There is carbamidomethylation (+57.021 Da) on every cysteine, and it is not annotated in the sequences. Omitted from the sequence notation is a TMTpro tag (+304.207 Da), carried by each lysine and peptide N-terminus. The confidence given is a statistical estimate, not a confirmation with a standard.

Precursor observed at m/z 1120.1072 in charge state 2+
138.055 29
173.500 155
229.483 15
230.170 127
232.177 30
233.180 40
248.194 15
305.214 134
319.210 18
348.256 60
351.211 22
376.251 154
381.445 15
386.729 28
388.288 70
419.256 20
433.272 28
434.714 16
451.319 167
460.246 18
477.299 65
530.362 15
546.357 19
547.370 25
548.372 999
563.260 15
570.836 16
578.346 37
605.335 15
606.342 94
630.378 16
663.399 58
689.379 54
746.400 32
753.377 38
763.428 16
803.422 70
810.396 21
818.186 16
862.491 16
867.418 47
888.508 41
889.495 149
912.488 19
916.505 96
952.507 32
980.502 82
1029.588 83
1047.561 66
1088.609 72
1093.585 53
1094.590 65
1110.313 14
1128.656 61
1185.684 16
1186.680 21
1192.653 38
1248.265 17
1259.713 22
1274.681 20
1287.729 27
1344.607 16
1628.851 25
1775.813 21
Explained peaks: tag ion = 305.214 | a1 = 348.256 | b1 = 376.251 | y1 = 451.319 | b2 = 477.299 | y2-H2O = 530.362 | y2 = 548.372 | a3 = 578.346 | b3 = 606.342 | y3 = 663.399 | b4-CH4SO = 689.379 | b5-CH4SO = 746.400 | b4 = 753.377 | b6-CH4SO = 803.422 | b5 = 810.396 | b6 = 867.418 | y5 = 889.495 | b7-CH4SO = 916.505 | a7 = 952.507 | b7 = 980.502 | b8-CH4SO = 1029.588 | y7 = 1047.561 | b8 = 1093.585 | b8 13C = 1094.590 | b9-CH4SO = 1128.656 | b10-CH4SO = 1185.684 | b10-CH4SO 13C = 1186.680 | b9 = 1192.653 | y9 = 1259.713
Proposed peptides:
* ATEM[Oxidation]GGILVGTPEDPK [0.99]
Chemical formula: C85[13C]14H165N19[15N]4O32S
Calculated monoisotopic mass: 2238.2063 Da
Mass error: -2.9 ppm
Explained intensity: 73%
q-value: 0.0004
Source protein: Bifunctional epoxide hydrolase 2 (Ephx2, P80299)
Order not fixed by the main ion series: G10-T11, P12-E13

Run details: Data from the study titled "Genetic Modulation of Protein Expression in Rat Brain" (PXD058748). Sample organism: Rattus norvegicus. The sample: material: whole brain. Proteins were digested with trypsin. MS2 spectra: HCD, acquired on Orbitrap Fusion.